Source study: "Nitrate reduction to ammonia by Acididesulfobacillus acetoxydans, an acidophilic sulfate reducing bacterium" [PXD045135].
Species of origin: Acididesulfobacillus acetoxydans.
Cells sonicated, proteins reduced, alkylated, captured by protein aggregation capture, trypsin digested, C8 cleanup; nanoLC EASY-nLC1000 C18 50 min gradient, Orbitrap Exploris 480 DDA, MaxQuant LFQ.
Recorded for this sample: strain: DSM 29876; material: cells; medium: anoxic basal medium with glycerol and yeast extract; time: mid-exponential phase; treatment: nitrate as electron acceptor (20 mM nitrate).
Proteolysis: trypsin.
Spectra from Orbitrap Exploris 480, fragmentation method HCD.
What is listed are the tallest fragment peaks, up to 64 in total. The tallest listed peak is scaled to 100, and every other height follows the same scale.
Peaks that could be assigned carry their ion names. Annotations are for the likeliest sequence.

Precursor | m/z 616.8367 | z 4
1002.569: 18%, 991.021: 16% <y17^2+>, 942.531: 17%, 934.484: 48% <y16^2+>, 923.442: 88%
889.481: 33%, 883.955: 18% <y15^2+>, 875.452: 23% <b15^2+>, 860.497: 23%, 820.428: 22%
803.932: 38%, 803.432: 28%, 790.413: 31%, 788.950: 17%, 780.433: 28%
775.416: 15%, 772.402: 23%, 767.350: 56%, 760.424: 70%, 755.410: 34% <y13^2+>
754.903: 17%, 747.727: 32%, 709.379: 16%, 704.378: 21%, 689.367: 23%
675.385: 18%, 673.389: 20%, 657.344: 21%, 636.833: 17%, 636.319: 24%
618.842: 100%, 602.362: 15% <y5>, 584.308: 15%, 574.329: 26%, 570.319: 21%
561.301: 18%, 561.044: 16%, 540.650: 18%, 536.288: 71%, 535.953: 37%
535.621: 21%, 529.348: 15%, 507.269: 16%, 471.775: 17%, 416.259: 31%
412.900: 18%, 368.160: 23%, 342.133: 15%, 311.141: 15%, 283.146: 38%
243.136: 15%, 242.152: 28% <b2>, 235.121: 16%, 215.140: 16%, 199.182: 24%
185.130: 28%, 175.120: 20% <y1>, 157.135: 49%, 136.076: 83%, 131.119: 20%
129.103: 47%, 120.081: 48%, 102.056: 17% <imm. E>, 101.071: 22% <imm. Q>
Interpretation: IQELITQEAVHTQEELADKLR
Assignment confidence: 0.90
Modifications: none | Formula: C106H178N30O37 | Monoisotopic mass: 2463.2969 Da | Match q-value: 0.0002 | Protein: Arginine repressor (argR, A0A8S0W3Y6) | Location: 9-29 | Taxon: Acididesulfobacillus acetoxydans
Looks chimeric with: KGDFLGATVQVIPHITNEIKER, 4+, precursor 617.09. Ions: 689.367 (b7), 790.413 (b8), 889.481 (b9), 1002.569 (y8)